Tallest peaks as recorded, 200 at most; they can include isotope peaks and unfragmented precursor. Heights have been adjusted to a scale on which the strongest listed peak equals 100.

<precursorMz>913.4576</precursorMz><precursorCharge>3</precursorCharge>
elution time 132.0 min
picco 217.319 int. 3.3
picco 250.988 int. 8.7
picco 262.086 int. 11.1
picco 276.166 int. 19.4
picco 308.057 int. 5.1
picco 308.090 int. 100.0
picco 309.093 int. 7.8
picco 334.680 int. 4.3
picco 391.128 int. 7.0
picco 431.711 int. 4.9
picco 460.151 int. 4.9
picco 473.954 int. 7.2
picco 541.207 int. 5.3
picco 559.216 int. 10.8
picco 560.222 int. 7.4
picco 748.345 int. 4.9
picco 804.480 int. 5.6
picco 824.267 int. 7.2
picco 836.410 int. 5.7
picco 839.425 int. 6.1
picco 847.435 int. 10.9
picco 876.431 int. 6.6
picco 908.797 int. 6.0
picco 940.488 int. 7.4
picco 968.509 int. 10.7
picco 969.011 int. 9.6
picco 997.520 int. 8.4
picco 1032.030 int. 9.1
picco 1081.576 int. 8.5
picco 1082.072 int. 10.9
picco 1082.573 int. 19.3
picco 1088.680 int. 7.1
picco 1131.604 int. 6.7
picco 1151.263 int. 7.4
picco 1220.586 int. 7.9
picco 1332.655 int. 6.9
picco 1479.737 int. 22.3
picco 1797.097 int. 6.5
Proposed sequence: C[+57.0215]TESVVQGIATIFLDDIKDEIDTR
Match confidence: 90%
Mods: carbamidomethylation on C1; Error: +1.1 ppm; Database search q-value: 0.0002; Source protein: Secreted protein, putative (IscW_ISCW023162, B7QH76); Residues: 80-103
Ion assignments: 262.09 (b2), 276.17 (y2), 391.13 (b3), 460.15 (b4-18), 559.22 (b5-18), 560.22 (b5-18 iso1), 748.35 (y6), 847.44 (y14(2+)), 876.43 (y7), 1032.03 (y18(2+)), 1081.58 (y19(2+)), 1082.07 (y19(2+) iso1), 1082.57 (y19(2+) iso2), 1332.66 (y11), 1479.74 (y12)

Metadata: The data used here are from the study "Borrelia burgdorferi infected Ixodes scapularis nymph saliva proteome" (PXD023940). Experimental condition: organism: Ixodes scapularis; material: saliva. Proteins were digested with trypsin. Recorded on Q Exactive.